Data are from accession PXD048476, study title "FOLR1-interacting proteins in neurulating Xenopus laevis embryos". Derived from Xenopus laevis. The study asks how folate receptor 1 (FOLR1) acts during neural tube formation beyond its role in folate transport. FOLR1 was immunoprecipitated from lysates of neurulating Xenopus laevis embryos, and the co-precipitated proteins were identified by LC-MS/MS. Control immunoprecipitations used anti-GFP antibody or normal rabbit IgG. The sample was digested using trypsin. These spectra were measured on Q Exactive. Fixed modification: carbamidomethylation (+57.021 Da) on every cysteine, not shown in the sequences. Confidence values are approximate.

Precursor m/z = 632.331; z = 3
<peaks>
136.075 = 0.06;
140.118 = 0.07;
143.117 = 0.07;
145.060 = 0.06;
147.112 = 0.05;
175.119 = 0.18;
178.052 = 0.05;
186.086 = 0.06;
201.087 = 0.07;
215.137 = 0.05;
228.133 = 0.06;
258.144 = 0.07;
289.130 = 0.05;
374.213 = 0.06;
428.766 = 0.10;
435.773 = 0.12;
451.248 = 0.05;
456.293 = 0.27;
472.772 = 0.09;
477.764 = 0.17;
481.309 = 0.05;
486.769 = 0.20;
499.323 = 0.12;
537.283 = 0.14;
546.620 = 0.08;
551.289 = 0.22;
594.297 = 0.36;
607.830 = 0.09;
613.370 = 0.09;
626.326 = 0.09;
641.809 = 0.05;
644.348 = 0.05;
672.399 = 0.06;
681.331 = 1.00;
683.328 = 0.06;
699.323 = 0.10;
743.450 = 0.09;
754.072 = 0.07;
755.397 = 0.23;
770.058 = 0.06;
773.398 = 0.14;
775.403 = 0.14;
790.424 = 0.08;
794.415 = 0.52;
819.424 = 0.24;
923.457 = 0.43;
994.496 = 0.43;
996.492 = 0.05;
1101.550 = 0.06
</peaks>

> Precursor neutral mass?
1893.971 Da [(m/z − 1.00728) × 3].

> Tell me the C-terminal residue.
The residue is arginine (R).

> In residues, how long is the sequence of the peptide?
Its length is 17 residues.

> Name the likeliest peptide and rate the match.
#1 SGIKLNCKAEISGYAQR (almost certain, 99%)

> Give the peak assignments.
y1 +R = 175.119, y3 +AQ = 374.213, y4 +Y = 537.283, y5 +G = 594.297, y6 +S = 681.331, y7 +I = 794.415, y8 +E = 923.457, y9 +A = 994.496, y11++ +CK = 641.809, y14++ +KLN = 819.424, y14+++ = 546.620, b2 +SG = 145.060, b3 +I = 258.144, b5 +KL = 499.323, b6 +N = 613.370, b7 +C = 773.398, b8++ +K = 451.248, b9++ +A = 486.769, b10++ +E = 551.289, b11++ +I = 607.830, b5-H2O = 481.309, b9-H2O++ = 477.764, p-H2O+++ = 626.326, int(AE) = 201.087, int(LN) = 228.133, int(CK) = 289.130, imm(Y) = 136.075